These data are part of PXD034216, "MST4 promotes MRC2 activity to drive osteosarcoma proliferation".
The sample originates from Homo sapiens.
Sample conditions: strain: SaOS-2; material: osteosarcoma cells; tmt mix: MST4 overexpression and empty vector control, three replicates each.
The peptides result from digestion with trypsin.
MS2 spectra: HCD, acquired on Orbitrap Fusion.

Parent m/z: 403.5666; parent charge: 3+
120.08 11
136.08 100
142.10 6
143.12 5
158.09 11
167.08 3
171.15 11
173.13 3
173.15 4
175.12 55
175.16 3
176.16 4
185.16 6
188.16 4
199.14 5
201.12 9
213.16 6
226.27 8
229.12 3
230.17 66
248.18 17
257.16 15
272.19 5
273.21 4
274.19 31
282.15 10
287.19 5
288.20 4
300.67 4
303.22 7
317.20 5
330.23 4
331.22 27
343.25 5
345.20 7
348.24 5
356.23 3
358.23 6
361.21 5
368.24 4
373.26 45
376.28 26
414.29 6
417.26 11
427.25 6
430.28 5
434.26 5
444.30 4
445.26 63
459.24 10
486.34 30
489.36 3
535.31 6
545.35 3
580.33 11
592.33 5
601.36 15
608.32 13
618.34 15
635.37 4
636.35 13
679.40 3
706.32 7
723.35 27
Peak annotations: 175.12 [y1]; 274.19 [y2]; 373.26 [y3]; 486.34 [y4]; 601.36 [y5]; 331.22 [b1]; 445.26 [b2]; 608.32 [b3]; 723.35 [b4]; 158.09 [y1-NH3]; 257.16 [y2-NH3]; 356.23 [y3-NH3]; 427.25 [b2-H2O]; 706.32 [b4-NH3]; 303.22 [a1]; 417.26 [a2]; 580.33 [a3]; 171.15 [int VV-CO]; 185.16 [int IV-CO]; 199.14 [int VV]; 201.12 [int DI-CO]; 213.16 [int IV]; 229.12 [int DI]; 136.08 [imm. Y]; 230.17 [cleaved tag]
Best candidate: (+229.16)-TNYDIVVR 0.99
PTMs: a TMT 6/10/11-plex tag on the N-terminus; Molecular formula: C51[13C]4H90N13[15N]O16; Theoretical neutral mass: 1207.6764 Da; Intensity explained: 70%; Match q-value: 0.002; Residues whose order the peaks leave open: none